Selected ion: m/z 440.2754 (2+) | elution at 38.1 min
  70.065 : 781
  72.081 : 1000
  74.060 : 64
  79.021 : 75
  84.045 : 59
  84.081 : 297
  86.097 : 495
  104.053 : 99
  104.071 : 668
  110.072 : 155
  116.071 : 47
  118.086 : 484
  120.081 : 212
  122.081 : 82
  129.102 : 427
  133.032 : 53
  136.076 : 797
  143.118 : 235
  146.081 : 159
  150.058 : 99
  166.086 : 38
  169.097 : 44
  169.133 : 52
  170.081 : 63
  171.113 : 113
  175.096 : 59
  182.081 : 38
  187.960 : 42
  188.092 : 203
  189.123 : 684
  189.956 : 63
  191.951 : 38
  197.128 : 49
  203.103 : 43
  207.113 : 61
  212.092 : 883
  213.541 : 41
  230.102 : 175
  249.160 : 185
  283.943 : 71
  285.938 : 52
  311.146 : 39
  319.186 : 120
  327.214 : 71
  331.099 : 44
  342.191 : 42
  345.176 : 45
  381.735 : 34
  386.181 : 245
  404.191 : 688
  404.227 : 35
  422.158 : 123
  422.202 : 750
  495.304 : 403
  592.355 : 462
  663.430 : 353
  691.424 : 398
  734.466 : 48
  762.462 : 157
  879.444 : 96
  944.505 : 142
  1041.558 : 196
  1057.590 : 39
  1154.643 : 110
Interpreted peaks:
70.065,imm(P)
72.081,imm(V)
118.086,y1
143.118,a2
171.113,b2
189.123,y2
327.214,b3
381.735,b8^2+
495.304,b5
592.355,b6
663.430,a7
691.424,b7
734.466,a8
762.462,b8
Match: VARPAPVAV
Estimated confidence: near certain
Alternative assignments: -
PTMs: none | Elemental formula: C40H70N12O10 | Backbone bonds with an ion: 6 of 8 | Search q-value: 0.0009 | From protein: Zinc finger RNA-binding protein (ZFR, Q96KR1) | Observed mass: 878.536 Da | Residues whose order the peaks leave open: V1-A2, P4-A5

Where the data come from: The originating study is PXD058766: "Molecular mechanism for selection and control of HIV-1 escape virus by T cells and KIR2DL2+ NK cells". Species in the dataset: Homo sapiens and Human immunodeficiency virus 1. Recorded for this sample: strain: CD4.221-C*12:02; material: B lymphoblastoid cells; treatment: HIV-1 NL4-3 PolV472A infection; genotype: virus Pol V472A mutant; time: 3 days post infection; extract: HLA class I peptides (W6/32 immunoprecipitation); fraction: even fraction pool. No protease was added before measurement. The data come from Q Exactive HF.